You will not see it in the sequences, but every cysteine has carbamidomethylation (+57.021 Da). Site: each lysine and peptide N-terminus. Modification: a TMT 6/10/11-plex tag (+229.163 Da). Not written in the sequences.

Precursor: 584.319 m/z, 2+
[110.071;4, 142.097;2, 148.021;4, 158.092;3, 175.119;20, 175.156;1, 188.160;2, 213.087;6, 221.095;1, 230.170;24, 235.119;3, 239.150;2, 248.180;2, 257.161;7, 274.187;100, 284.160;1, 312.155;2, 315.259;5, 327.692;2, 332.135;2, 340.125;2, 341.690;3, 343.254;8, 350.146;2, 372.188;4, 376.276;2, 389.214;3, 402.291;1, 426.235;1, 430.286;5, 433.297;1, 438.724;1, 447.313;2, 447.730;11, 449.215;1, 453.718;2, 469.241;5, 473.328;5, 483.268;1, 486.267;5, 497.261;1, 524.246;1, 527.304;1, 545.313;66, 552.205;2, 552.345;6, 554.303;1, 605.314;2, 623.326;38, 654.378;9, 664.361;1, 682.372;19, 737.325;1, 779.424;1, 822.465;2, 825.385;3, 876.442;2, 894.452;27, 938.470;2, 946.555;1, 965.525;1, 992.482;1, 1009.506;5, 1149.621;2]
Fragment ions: 175.119 -> y1 +R; 274.187 -> y2 +V; 389.214 -> y3 +D; 486.267 -> y4 +P; 623.326 -> y5 +H; 825.385 -> y7 +SD; 343.254 -> b1 +L; 430.286 -> b2 +S; 545.313 -> b3 +D; 682.372 -> b4 +H; 341.690 -> b4^2; 779.424 -> b5 +P; 894.452 -> b6 +D; 447.730 -> b6^2; 497.261 -> b7^2 +V; 158.092 -> y1-17; 257.161 -> y2-17; 372.188 -> y3-17; 469.241 -> y4-17; 605.314 -> y5-18; 527.304 -> b3-18; 664.361 -> b4-18; 876.442 -> b6-18; 438.724 -> b6-18^2; 315.259 -> a1; 402.291 -> a2; 654.378 -> a4; 213.087 -> internal-PD; 235.119 -> internal-HP; 312.155 -> internal-PDV; 340.125 -> internal-SDH; 350.146 -> internal-DHP; 449.215 -> internal-HPDV; 110.071 -> immonium H; 230.170 -> cleaved tag
Candidate sequences:
1. LSDHPDVR	secure, 99%
PTMs: only the fixed ones; Calculated monoisotopic mass: 1166.6247 Da; Bond coverage: 7 of 7; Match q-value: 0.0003; Protein match: Cytosolic 10-formyltetrahydrofolate dehydrogenase (Aldh1l1, Q8R0Y6); Residues: 637-644; Protein's organism: Mus musculus

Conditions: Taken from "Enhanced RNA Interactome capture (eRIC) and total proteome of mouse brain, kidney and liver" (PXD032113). Sample source (organism): Mus musculus. Conditions of this sample: strain: C57BL/6J; genotype: wild type. Protein digestion was performed with trypsin. These spectra were measured on Orbitrap Fusion Lumos.